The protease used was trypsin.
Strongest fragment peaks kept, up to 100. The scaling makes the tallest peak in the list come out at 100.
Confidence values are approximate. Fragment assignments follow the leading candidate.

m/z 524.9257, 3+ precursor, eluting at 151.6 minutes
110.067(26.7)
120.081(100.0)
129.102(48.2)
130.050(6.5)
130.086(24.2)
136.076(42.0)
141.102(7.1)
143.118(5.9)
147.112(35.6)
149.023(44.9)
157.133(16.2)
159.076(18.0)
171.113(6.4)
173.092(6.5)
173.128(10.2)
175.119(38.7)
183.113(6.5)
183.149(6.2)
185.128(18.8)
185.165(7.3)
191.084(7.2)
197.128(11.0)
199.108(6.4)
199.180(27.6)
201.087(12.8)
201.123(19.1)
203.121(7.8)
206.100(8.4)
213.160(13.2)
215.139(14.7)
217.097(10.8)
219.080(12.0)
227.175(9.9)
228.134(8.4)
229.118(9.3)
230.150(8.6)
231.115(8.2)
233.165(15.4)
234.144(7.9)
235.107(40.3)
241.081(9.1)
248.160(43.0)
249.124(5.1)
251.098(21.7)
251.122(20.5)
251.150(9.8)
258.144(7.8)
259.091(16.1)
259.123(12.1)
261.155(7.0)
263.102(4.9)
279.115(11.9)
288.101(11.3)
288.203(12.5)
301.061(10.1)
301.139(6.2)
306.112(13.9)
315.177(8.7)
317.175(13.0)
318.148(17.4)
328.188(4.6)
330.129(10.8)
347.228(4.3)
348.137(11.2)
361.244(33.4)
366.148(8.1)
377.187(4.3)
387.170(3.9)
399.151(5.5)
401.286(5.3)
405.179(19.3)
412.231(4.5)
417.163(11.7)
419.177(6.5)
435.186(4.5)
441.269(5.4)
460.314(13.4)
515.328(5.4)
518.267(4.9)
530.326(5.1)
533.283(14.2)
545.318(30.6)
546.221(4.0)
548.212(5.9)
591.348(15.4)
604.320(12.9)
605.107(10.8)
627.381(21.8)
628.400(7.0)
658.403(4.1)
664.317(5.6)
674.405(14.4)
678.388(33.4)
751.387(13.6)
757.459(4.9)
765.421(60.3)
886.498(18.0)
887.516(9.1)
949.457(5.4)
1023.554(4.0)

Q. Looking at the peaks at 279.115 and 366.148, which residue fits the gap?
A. The spacing comes out at 87.033. That corresponds to serine (S), residue mass 87.032.

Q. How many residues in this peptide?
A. The peptide has 14 residues.

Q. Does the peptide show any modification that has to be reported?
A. Nope.

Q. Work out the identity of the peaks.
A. 147.112 is y1 +K; 248.160 is y2 +T; 361.244 is y3 +L; 460.314 is y4 +V; 591.348 is y5 +M; 678.388 is y6 +S; 765.421 is y7 +S; 604.320 is y11 2+; 279.115 is b2 +MF; 366.148 is b3 +S; 129.102 is y1-H2O; 130.086 is y1-NH3; 230.150 is y2-H2O; 348.137 is b3-H2O; 419.177 is b4-H2O; 548.212 is b5-H2O; 251.122 is a2; 288.101 is internal SSM-H2O; 306.112 is internal SSM; 318.148 is internal SMV; 330.129 is internal AEE; 405.179 is internal SSMV; 417.163 is internal SAEE; 435.186 is internal FSAE; 120.081 is imm. F

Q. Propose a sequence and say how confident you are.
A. MFSAEEISSMVLTK (0.99)

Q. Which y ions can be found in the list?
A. y1, y2, y3, y4, y5, y6, y7 and y11.

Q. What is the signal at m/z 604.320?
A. You are looking at y11 2+ at m/z 604.320, which corresponds to the last 11 residues (AEEISSMVLTK), charge 2+.

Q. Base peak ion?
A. m/z 120.081 is labelled imm. F, which refers to the immonium ion of phenylalanine.

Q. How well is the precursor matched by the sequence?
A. Referenced to the computed m/z of 524.9264, the error is -1.4 ppm.